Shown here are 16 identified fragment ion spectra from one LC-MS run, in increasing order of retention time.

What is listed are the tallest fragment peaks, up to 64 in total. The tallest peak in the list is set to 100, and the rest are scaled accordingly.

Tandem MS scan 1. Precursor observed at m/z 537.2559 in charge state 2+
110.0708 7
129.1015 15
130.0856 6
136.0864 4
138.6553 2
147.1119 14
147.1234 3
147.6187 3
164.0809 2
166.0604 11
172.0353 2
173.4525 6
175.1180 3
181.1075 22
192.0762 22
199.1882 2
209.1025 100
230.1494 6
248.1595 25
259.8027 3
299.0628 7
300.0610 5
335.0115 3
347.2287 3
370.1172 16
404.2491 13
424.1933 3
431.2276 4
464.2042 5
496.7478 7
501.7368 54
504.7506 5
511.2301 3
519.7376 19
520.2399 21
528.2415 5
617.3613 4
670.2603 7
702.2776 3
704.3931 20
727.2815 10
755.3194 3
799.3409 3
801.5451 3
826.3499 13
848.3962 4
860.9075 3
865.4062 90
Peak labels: 147.1119 [y1+] | 248.1595 [y2+] | 347.2287 [y3+] | 404.2491 [y4+] | 617.3613 [y6+] | 704.3931 [y7+] | 865.4062 [y8+] | 501.7368 [y9++] | 209.1025 [b2+] | 370.1172 [b3+] | 670.2603 [b6+] | 727.2815 [b7+] | 826.3499 [b8+] | 464.2042 [b9++] | 129.1015 [y1-H2O+] | 130.0856 [y1-NH3+] | 230.1494 [y2-H2O+] | 181.1075 [a2+] | 110.0708 [immonium H]
Putative peptide: AHC[+58.0055]SNVGVTK
Confidence: high

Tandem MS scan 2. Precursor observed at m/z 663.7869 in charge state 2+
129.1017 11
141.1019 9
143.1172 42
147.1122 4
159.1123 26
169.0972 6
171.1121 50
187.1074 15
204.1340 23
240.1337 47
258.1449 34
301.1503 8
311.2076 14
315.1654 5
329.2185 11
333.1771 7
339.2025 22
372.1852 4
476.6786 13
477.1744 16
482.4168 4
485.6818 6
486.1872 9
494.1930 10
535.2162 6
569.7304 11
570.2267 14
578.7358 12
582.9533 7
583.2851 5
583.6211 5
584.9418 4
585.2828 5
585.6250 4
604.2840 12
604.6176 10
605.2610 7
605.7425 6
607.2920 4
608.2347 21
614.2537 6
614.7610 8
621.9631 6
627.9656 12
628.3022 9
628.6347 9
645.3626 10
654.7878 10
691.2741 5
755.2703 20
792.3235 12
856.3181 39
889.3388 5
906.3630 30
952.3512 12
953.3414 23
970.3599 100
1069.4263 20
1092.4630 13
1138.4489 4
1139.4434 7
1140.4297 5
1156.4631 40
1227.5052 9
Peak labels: 147.1122 [y1+] | 204.1340 [y2+] | 333.1771 [y3+] | 494.1930 [y4+] | 608.2347 [y5+] | 755.2703 [y6+] | 856.3181 [y7+] | 970.3599 [y8+] | 485.6818 [y8++] | 1069.4263 [y9+] | 535.2162 [y9++] | 1156.4631 [y10+] | 578.7358 [y10++] | 1227.5052 [y11+] | 614.2537 [y11++] | 171.1121 [b2+] | 258.1449 [b3+] | 129.1017 [y1-H2O+] | 187.1074 [y2-NH3+] | 315.1654 [y3-H2O+] | 691.2741 [y6-CH4SO+] | 792.3235 [y7-CH4SO+] | 906.3630 [y8-CH4SO+] | 952.3512 [y8-H2O+] | 953.3414 [y8-NH3+] | 476.6786 [y8-H2O++] | 1092.4630 [y10-CH4SO+] | 1138.4489 [y10-H2O+] | 1139.4434 [y10-NH3+] | 569.7304 [y10-H2O++] | 570.2267 [y10-NH3++] | 605.7425 [y11-NH3++] | 240.1337 [b3-H2O+] | 339.2025 [b4-H2O+] | 143.1172 [a2+] | 654.7878 [precursor-H2O++] | 301.1503 [internal SVN] | 372.1852 [internal ASVN] | 477.1744 [internal NTM[+15.9949]N] | 614.7610 [y11++ 13C]
Putative peptide: VASVNTM[+15.9949]NC[+58.0055]EGK
Confidence: high

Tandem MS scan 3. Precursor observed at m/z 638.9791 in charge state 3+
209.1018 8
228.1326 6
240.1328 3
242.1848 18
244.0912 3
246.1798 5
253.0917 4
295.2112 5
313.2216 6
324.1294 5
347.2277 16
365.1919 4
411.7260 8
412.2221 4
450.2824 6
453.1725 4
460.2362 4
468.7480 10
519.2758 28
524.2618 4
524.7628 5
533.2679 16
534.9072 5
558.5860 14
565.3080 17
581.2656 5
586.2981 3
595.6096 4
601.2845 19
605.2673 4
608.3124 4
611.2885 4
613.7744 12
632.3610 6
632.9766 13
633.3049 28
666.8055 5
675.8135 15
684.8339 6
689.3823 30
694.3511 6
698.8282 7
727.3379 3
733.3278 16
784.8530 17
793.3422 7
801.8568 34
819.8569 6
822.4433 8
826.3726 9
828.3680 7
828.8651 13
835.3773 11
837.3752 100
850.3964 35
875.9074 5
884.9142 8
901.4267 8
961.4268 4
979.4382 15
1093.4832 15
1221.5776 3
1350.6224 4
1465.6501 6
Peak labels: 246.1798 [y2+] | 347.2277 [y3+] | 519.2758 [y5+] | 632.3610 [y6+] | 689.3823 [y7+] | 850.3964 [y8+] | 979.4382 [y9+] | 1093.4832 [y10+] | 1221.5776 [y11+] | 611.2885 [y11++] | 1350.6224 [y12+] | 675.8135 [y12++] | 1465.6501 [y13+] | 733.3278 [y13++] | 801.8568 [y14++] | 534.9072 [y14+++] | 837.3752 [y15++] | 558.5860 [y15+++] | 901.4267 [y16++] | 601.2845 [y16+++] | 242.1848 [b2+] | 313.2216 [b3+] | 450.2824 [b4+] | 565.3080 [b5+] | 694.3511 [b6+] | 822.4433 [b7+] | 411.7260 [b7++] | 468.7480 [b8++] | 533.2679 [b9++] | 613.7744 [b10++] | 698.8282 [b12++] | 727.3379 [b13++] | 784.8530 [b14++] | 835.3773 [b15++] | 884.9142 [b16++] | 961.4268 [y9-H2O+] | 666.8055 [y12-H2O++] | 793.3422 [y14-NH3++] | 828.3680 [y15-H2O++] | 828.8651 [y15-NH3++] | 295.2112 [b3-H2O+] | 460.2362 [b8-NH3++] | 524.2618 [b9-H2O++] | 605.2673 [b10-NH3++] | 826.3726 [b15-H2O++] | 875.9074 [b16-H2O++] | 632.9766 [precursor-H2O+++] | 633.3049 [precursor-NH3+++] | 209.1018 [internal AH] | 228.1326 [internal GIG] | 244.0912 [internal NE] | 253.0917 [internal HD] | 324.1294 [internal AHD] | 453.1725 [internal AHDE] | 524.7628 [b9-H2O++ 13C]
Putative peptide: LKAHDEKNEC[+58.0055]GIGDTVK
Confidence: high

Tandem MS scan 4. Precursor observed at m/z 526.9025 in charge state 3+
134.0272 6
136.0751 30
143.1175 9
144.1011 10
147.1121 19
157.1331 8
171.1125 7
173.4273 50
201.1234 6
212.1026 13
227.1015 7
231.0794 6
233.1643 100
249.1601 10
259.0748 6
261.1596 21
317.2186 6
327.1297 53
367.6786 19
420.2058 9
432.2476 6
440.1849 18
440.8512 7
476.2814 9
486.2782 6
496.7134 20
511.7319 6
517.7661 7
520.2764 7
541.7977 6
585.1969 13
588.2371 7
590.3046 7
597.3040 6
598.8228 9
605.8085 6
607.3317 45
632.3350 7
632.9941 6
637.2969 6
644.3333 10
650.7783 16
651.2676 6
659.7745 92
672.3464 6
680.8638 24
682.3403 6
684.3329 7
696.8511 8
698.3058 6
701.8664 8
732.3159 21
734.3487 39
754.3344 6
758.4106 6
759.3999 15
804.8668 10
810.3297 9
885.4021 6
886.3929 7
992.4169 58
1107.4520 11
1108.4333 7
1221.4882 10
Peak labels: 147.1121 [y1+] | 476.2814 [y5+] | 637.2969 [y6+] | 734.3487 [y7+] | 367.6786 [y7++] | 992.4169 [y9+] | 496.7134 [y9++] | 1107.4520 [y10+] | 1221.4882 [y11+] | 659.7745 [y12++] | 440.1849 [y12+++] | 261.1596 [b2+] | 684.3329 [b6+] | 233.1643 [a2+] | 212.1026 [internal PN] | 231.0794 [internal PC[+58.0055]-CO] | 259.0748 [internal PC[+58.0055]] | 327.1297 [internal PND] | 585.1969 [internal PNDPC[+58.0055]]
Putative peptide: IFPNDPC[+58.0055]PC[+58.0055]GSGKK
Confidence: high

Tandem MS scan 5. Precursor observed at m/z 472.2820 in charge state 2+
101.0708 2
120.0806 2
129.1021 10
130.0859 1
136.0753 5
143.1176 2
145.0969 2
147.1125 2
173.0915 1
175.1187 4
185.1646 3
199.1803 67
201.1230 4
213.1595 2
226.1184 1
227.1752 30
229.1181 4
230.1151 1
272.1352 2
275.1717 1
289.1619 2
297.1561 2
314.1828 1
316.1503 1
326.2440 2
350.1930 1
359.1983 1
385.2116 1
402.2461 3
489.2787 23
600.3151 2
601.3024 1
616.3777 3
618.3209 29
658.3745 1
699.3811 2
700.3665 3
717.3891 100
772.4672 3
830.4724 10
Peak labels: 175.1187 [y1+] | 289.1619 [y2+] | 402.2461 [y3+] | 489.2787 [y4+] | 618.3209 [y5+] | 717.3891 [y6+] | 359.1983 [y6++] | 830.4724 [y7+] | 227.1752 [b2+] | 326.2440 [b3+] | 272.1352 [y2-NH3+] | 600.3151 [y5-H2O+] | 699.3811 [y6-H2O+] | 700.3665 [y6-NH3+] | 350.1930 [y6-H2O++] | 199.1803 [a2+] | 185.1646 [internal IV-CO] | 201.1230 [internal SL] | 213.1595 [internal IV] | 229.1181 [internal VE] | 316.1503 [internal VES]
Putative peptide: IIVESLNR
Confidence: very high
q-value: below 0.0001

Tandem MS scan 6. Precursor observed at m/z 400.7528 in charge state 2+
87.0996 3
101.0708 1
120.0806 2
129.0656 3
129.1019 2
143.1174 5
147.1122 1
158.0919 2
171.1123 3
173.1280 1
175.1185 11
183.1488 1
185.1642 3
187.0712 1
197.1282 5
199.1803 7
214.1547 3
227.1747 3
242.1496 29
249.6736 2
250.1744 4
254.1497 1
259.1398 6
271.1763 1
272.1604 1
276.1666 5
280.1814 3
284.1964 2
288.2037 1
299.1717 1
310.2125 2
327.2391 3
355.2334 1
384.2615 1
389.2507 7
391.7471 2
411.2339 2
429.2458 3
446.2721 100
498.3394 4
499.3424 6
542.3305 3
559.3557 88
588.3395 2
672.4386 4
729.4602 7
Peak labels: 175.1185 [y1+] | 276.1666 [y2+] | 389.2507 [y3+] | 446.2721 [y4+] | 559.3557 [y5+] | 280.1814 [y5++] | 672.4386 [y6+] | 729.4602 [y7+] | 129.0656 [b2+] | 242.1496 [b3+] | 355.2334 [b4+] | 158.0919 [y1-NH3+] | 259.1398 [y2-NH3+] | 429.2458 [y4-NH3+] | 542.3305 [y5-NH3+] | 271.1763 [y5-H2O++] | 101.0708 [a2+] | 214.1547 [a3+] | 327.2391 [a4+] | 391.7471 [precursor-H2O++] | 143.1174 [internal GI-CO] | 171.1123 [internal GI] | 199.1803 [internal IL-CO] | 227.1747 [internal IL] | 254.1497 [internal GLT-H2O] | 272.1604 [internal GLT] | 284.1964 [internal GIL]
Putative peptide: AGILGLTR
Confidence: very high
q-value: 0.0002

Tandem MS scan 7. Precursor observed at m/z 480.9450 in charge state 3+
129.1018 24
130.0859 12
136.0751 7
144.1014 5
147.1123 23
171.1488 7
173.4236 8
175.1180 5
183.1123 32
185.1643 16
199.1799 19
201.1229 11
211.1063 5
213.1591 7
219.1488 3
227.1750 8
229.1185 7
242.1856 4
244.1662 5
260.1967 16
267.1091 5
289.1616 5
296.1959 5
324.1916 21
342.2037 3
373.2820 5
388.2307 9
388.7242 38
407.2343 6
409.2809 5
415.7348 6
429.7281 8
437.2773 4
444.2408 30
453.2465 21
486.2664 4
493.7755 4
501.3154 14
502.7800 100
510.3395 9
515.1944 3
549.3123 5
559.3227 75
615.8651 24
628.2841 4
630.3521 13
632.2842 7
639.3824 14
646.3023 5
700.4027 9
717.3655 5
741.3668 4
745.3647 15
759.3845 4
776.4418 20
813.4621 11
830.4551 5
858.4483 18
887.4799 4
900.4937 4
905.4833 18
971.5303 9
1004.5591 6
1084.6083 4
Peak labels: 147.1123 [y1+] | 260.1967 [y2+] | 373.2820 [y3+] | 510.3395 [y4+] | 639.3824 [y5+] | 776.4418 [y6+] | 388.7242 [y6++] | 905.4833 [y7+] | 453.2465 [y7++] | 1004.5591 [y8+] | 502.7800 [y8++] | 559.3227 [y9++] | 615.8651 [y10++] | 211.1063 [b2+] | 324.1916 [b3+] | 437.2773 [b4+] | 129.1018 [y1-H2O+] | 130.0859 [y1-NH3+] | 242.1856 [y2-H2O+] | 887.4799 [y7-H2O+] | 444.2408 [y7-H2O++] | 493.7755 [y8-H2O++] | 183.1123 [a2+] | 296.1959 [a3+] | 409.2809 [a4+] | 185.1643 [internal VL-CO] | 199.1799 [internal LL-CO] | 201.1229 [internal VE-CO] | 213.1591 [internal VL] | 227.1750 [internal LL] | 229.1185 [internal VE] | 267.1091 [internal EH] | 342.2037 [internal LVE]
Putative peptide: [Gln->pyro-Glu]-QVLLVEHEHILK
Confidence: very high
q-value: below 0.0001

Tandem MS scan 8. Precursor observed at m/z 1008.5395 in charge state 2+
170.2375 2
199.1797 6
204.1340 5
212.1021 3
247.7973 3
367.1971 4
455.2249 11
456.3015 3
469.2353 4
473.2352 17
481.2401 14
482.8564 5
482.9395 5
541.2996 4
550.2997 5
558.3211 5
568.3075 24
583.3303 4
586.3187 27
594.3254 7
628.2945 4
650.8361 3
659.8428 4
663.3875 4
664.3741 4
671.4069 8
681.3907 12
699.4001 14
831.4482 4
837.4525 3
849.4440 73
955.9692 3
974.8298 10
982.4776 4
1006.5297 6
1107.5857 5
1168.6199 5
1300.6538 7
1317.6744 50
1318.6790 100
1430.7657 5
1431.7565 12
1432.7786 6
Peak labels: 204.1340 [y2+] | 367.1971 [y3+] | 481.2401 [y5+] | 594.3254 [y6+] | 849.4440 [y9+] | 1317.6744 [y14+] | 1430.7657 [y15+] | 586.3187 [b7+] | 699.4001 [b8+] | 1300.6538 [y14-NH3+] | 650.8361 [y14-NH3++] | 568.3075 [b7-H2O+] | 681.3907 [b8-H2O+] | 199.1797 [a2+] | 558.3211 [a7+] | 671.4069 [a8+] | 212.1021 [internal PN]
Putative peptide: IIGSGSALPNTGVPGTIGGYGK
Confidence: high
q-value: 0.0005

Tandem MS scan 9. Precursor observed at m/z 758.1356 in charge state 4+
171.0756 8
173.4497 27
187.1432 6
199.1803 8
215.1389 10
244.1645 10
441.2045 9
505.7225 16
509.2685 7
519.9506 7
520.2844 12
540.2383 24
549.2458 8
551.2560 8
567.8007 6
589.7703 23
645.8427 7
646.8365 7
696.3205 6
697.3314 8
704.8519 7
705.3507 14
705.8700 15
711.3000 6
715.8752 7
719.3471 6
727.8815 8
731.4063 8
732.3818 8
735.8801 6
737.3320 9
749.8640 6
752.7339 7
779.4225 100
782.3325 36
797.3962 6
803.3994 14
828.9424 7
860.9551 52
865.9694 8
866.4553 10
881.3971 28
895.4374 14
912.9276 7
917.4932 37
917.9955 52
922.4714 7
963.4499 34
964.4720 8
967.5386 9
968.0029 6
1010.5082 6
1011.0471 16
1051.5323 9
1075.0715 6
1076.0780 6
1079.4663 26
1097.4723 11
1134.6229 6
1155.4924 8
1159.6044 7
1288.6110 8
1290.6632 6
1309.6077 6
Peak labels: 866.4553 [y7+] | 1290.6632 [y11+] | 645.8427 [y11++] | 779.4225 [y14++] | 519.9506 [y14+++] | 860.9551 [y15++] | 917.4932 [y16++] | 1075.0715 [y19++] | 711.3000 [b6+] | 782.3325 [b7+] | 881.3971 [b8+] | 441.2045 [b8++] | 505.7225 [b9++] | 1097.4723 [b10+] | 549.2458 [b10++] | 1309.6077 [b12+] | 895.4374 [b24+++] | 1079.4663 [b10-H2O+] | 540.2383 [b10-H2O++] | 589.7703 [b11-H2O++] | 1010.5082 [precursor+++] | 520.2844 [y14+++ 13C] | 917.9955 [y16++ 13C]
Putative peptide: HLEESDAVESVLYPGLPGNRDYELAKK
Confidence: high
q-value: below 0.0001

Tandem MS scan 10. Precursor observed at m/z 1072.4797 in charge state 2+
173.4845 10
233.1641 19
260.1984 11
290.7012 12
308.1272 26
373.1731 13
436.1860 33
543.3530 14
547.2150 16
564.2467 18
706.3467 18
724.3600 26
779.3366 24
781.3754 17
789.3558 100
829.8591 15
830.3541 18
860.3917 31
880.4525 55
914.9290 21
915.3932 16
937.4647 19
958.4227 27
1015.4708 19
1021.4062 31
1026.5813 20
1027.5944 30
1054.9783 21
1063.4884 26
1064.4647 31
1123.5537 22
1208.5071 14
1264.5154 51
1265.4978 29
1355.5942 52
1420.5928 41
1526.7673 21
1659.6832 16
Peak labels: 308.1272 [y2+] | 436.1860 [y4+] | 564.2467 [y5+] | 789.3558 [y7+] | 860.3917 [y8+] | 1021.4062 [y9+] | 1264.5154 [y11+] | 1420.5928 [y13+] | 779.3366 [y14++] | 829.8591 [y15++] | 958.4227 [y18++] | 373.1731 [b4+] | 724.3600 [b7+] | 781.3754 [b8+] | 880.4525 [b9+] | 937.4647 [b10+] | 1123.5537 [b11+] | 1355.5942 [b13+] | 547.2150 [y5-NH3+] | 706.3467 [b7-H2O+] | 1063.4884 [precursor-H2O++] | 830.3541 [y15++ 13C]
Putative peptide: DISGLTHGVGWC[+58.0055]APQQGAC[+58.0055]K
Confidence: high

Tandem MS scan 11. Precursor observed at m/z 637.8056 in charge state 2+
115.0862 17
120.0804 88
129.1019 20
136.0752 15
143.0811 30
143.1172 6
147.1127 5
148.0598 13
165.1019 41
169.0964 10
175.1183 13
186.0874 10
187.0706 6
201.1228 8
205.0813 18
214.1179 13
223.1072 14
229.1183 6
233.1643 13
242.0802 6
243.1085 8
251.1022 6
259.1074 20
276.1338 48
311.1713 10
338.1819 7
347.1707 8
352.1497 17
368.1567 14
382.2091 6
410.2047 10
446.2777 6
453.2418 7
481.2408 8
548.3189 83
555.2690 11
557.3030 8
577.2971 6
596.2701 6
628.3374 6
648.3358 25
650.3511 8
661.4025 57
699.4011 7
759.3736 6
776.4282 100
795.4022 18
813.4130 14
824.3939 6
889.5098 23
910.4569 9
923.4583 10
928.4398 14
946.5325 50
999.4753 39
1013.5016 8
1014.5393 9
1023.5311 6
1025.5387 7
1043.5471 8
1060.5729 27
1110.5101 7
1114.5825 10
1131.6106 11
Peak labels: 148.0598 [y1+] | 205.0813 [y2+] | 352.1497 [y3+] | 650.3511 [y6+] | 813.4130 [y7+] | 928.4398 [y8+] | 999.4753 [y9+] | 276.1338 [b2+] | 347.1707 [b3+] | 824.3939 [b7+] | 923.4583 [b8+] | 187.0706 [y2-H2O+] | 795.4022 [y7-H2O+] | 259.1074 [b2-NH3+] | 555.2690 [b10-H2O++] | 446.2777 [internal KAVF] | 120.0804 [immonium F] | 136.0752 [immonium Y]
Putative peptide: FQADYKAVFGE
Confidence: very high
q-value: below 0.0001
Probable second peptide in the scan: AAANGLDLPLYR (2+, m/z 637.35): 143.0811 [b2+] | 175.1183 [y1+] | 214.1179 [b3+] | 338.1819 [y2+] | 548.3189 [y4+] | 661.4025 [y5+] | 776.4282 [y6+] | 889.5098 [y7+] | 946.5325 [y8+] | 1060.5729 [y9+] | 1131.6106 [y10+]

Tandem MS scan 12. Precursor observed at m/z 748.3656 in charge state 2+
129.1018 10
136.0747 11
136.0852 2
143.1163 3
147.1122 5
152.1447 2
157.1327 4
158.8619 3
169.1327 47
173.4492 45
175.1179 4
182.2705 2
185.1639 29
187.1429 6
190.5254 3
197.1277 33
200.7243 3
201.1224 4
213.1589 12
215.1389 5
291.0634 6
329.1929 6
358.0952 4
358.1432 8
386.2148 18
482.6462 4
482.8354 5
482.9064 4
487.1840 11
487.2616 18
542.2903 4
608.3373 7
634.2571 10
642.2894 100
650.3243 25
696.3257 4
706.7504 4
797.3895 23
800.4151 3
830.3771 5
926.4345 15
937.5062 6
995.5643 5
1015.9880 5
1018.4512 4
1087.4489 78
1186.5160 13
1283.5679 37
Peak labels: 175.1179 [y1+] | 329.1929 [y3+] | 386.2148 [y4+] | 487.2616 [y5+] | 650.3243 [y6+] | 797.3895 [y7+] | 926.4345 [y8+] | 1087.4489 [y9+] | 1186.5160 [y10+] | 1283.5679 [y11+] | 642.2894 [y11++] | 213.1589 [b2+] | 185.1639 [a2+] | 169.1327 [internal VP-CO] | 197.1277 [internal VP] | 291.0634 [internal C[+58.0055]E] | 358.1432 [internal PVC[+58.0055]] | 487.1840 [internal PVC[+58.0055]E] | 634.2571 [internal PVC[+58.0055]EF] | 136.0747 [immonium Y]
Putative peptide: IVPVC[+58.0055]EFYTGPGR
Confidence: high

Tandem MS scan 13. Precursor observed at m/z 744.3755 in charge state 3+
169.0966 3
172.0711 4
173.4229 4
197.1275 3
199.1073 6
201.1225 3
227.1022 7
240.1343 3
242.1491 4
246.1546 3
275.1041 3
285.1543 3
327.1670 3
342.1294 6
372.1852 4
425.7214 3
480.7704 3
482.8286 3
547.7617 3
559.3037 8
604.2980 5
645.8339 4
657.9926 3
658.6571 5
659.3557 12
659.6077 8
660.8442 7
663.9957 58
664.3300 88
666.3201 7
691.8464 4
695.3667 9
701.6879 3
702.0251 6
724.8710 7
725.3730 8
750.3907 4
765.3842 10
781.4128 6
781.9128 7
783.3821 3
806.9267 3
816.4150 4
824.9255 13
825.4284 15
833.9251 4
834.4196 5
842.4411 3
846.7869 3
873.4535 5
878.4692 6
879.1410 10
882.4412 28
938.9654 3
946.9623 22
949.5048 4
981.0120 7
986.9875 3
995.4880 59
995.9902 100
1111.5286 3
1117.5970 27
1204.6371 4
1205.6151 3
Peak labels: 425.7214 [y7++] | 547.7617 [y9++] | 604.2980 [y10++] | 660.8442 [y11++] | 724.8710 [y12++] | 781.4128 [y13++] | 824.9255 [y14++] | 882.4412 [y15++] | 946.9623 [y16++] | 995.4880 [y17++] | 663.9957 [y17+++] | 701.6879 [y18+++] | 242.1491 [b3+] | 783.3821 [b8+] | 816.4150 [y14-NH3++] | 765.3842 [b8-H2O+] | 342.1294 [internal PED] | 664.3300 [y17+++ 13C] | 702.0251 [y18+++ 13C] | 725.3730 [y12++ 13C] | 781.9128 [y13++ 13C] | 825.4284 [y14++ 13C] | 995.9902 [y17++ 13C]
Putative peptide: AGLPEDSLQLIEDTSRETTR
Confidence: very high
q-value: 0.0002

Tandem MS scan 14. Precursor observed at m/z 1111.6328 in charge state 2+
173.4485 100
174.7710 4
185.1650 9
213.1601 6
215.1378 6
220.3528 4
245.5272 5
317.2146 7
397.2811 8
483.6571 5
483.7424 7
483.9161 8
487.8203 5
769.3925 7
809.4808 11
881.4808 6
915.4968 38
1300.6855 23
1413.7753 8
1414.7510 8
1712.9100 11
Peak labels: 317.2146 [y3+] | 915.4968 [y8+] | 1300.6855 [y12+] | 1413.7753 [y13+] | 1712.9100 [y17+] | 213.1601 [b2+] | 397.2811 [b4+] | 809.4808 [b9+] | 185.1650 [a2+] | 215.1378 [internal TL]
Putative peptide: IVIALGGNALGNTLPEQMIAVK
Confidence: high
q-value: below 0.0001

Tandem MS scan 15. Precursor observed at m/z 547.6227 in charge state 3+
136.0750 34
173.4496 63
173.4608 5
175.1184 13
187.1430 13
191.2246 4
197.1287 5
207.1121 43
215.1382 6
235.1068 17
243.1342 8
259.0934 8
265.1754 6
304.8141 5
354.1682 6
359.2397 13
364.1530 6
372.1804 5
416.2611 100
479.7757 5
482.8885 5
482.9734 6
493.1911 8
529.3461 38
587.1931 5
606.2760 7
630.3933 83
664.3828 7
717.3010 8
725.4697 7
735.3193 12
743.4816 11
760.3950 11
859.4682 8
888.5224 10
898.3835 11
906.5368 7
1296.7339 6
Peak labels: 175.1184 [y1+] | 359.2397 [y3+] | 416.2611 [y4+] | 529.3461 [y5+] | 265.1754 [y5++] | 630.3933 [y6+] | 743.4816 [y7+] | 906.5368 [y8+] | 235.1068 [b2+] | 364.1530 [b3+] | 493.1911 [b4+] | 606.2760 [b5+] | 735.3193 [b6+] | 898.3835 [b7+] | 725.4697 [y7-H2O+] | 888.5224 [y8-H2O+] | 717.3010 [b6-H2O+] | 207.1121 [a2+] | 187.1430 [internal LT-CO] | 197.1287 [internal LT-H2O] | 215.1382 [internal LT] | 243.1342 [internal EL] | 259.0934 [internal EE] | 136.0750 [immonium Y]
Putative peptide: SFEELEYLTLGALR
Confidence: very high
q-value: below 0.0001

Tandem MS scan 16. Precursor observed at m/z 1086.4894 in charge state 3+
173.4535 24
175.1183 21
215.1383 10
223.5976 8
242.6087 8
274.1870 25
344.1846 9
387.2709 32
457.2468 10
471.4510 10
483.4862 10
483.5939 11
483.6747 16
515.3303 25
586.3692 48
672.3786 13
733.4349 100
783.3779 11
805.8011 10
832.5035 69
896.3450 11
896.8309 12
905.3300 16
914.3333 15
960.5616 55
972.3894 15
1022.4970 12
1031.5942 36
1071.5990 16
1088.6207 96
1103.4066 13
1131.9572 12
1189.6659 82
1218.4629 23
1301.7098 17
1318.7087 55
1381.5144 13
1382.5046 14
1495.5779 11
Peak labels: 175.1183 [y1+] | 274.1870 [y2+] | 387.2709 [y3+] | 515.3303 [y4+] | 586.3692 [y5+] | 733.4349 [y6+] | 832.5035 [y7+] | 960.5616 [y8+] | 1031.5942 [y9+] | 1088.6207 [y10+] | 1189.6659 [y11+] | 1318.7087 [y12+] | 1218.4629 [b10+] | 1381.5144 [b11+] | 805.8011 [b13++] | 1071.5990 [y10-NH3+] | 905.3300 [b15-NH3++] | 215.1383 [internal TL]
Putative peptide: DMPLHNSC[+58.0055]FDYNDDTLETGAQVFAQLVR
Confidence: high

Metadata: Anaerobic cultures treated 4 h with 50 µM urolithin M6 or DMSO; cells pelleted, PBS-washed, sonicated in Tris/NaCl lysis buffer with protease inhibitors; soluble proteins analysed by untargeted LC-MS/MS on an Orbitrap Fusion. Sample details: material: cell lysate; treatment: vehicle (DMSO); time: 4 h. Digestion protease: trypsin. The experiment used Orbitrap Fusion as its mass spectrometer.